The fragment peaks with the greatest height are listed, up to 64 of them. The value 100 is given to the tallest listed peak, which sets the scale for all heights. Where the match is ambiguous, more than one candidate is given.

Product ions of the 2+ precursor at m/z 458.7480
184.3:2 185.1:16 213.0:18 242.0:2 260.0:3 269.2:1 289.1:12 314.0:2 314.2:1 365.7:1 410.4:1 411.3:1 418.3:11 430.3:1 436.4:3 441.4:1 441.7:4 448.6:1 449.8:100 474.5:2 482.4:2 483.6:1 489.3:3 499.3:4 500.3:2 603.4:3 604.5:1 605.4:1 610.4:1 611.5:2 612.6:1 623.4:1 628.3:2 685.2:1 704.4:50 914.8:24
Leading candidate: VITNAEGGR
Reliability: near certain
PTMs: none | Bonds covered: 5 of 8 | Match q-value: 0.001 | Protein match: Chaperone protein DnaK (dnaK, A0A975GEU7) | Protein positions: 26-34 | Species: Desulfonema limicola | Order not shown by the fragments: V1-I2, G7-R9
Peak assignments:
289.1  y3
418.3  y4
489.3  y5
603.4  y6
704.4  y7
213.0  b2
499.3  b5
185.1  a2
449.8  parent-18^2
604.5  y6 13C

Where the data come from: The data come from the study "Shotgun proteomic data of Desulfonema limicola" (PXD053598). The biological source of the sample is Desulfonema limicola str. Jadebusen. Digestion was done with trypsin. Which instrument? Bruker Daltonics amaZon series. MS2 resolution: low (0.5 m/z tolerance).